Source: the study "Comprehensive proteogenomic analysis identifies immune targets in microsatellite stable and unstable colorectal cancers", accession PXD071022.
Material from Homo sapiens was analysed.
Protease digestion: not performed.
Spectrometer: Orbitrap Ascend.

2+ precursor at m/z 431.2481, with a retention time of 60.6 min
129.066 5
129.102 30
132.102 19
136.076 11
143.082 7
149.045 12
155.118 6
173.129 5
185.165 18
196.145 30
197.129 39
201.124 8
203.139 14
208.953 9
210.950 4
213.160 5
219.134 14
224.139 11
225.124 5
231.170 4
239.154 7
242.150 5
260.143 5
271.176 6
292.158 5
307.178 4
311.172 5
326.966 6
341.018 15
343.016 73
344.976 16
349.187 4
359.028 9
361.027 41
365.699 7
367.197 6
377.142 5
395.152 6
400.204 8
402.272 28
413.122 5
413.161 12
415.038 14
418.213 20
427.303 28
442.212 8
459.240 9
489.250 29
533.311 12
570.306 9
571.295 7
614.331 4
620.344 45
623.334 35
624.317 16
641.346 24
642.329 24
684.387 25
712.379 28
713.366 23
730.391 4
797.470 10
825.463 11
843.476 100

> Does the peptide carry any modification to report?
The answer is no.

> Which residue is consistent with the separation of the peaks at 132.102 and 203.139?
The separation is 71.037, consistent with alanine (A) at residue mass 71.037.

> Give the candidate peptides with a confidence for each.
QLSMKAAL, near certain, 99%

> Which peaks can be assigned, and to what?
y1 = 132.102, y2 = 203.139, b2-H2O = 224.139, b2-NH3 = 225.124, b2 = 242.150, internal-KAA = 271.176, b3-H2O = 311.172, b7++ = 365.699, y4 = 402.272, internal-SMKA = 418.213, b4-H2O = 442.212, y5 = 533.311, b5-H2O = 570.306, b5-NH3 = 571.295, y6 = 620.344, b6-H2O = 641.346, b6-NH3 = 642.329, b7-H2O = 712.379, b7-NH3 = 713.366, b7 = 730.391

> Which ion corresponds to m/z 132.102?
For m/z 132.102, the assignment is y1: the last residue (L), charge 1+.